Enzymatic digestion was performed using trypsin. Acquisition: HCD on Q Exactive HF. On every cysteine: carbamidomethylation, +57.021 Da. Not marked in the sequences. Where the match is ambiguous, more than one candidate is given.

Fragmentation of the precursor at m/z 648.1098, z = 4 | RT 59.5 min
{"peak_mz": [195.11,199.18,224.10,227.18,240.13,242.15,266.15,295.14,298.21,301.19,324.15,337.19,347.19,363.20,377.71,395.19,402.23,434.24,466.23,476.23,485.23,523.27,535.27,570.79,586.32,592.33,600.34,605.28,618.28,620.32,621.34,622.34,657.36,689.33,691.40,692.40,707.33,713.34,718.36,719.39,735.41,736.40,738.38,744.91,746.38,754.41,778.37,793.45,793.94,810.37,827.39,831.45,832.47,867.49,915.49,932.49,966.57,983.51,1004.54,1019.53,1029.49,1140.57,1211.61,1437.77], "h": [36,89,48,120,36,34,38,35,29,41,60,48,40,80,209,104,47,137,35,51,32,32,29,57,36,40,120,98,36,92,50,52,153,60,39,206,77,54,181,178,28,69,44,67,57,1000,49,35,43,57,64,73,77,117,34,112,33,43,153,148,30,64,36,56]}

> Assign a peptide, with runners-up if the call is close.
LLAPPEAPGSAPPPAAWVIPGPTTGPK (almost certain, 99%)

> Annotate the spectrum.
y8: 754.41
y8^2: 377.71
b7: 692.40
b11: 1004.54
y7: 657.36
internal-PPPAA: 434.24
b2: 227.18
y6: 600.34
y9: 867.49
internal-APPE: 395.19
internal-PPPAAW: 620.32
a2: 199.18
internal-APPP: 363.20
y8-H2O: 736.40
y15^2: 744.91
internal-PPE: 324.15
b16: 1437.77
internal-PPAAWV: 622.34
internal-PPAA: 337.19
y4: 402.23
y3: 301.19
internal-APP: 266.15
internal-PP: 195.11
internal-PAA: 240.13
b10-H2O: 915.49
internal-PPAAW: 523.27
b3: 298.21

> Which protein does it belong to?
Calmodulin-regulated spectrin-associated protein 3 (CAMSAP3, Q9P1Y5), residues 727 to 753.

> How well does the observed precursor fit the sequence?
The calculated m/z equals 648.1073; accordingly, the error equals +3.8 ppm.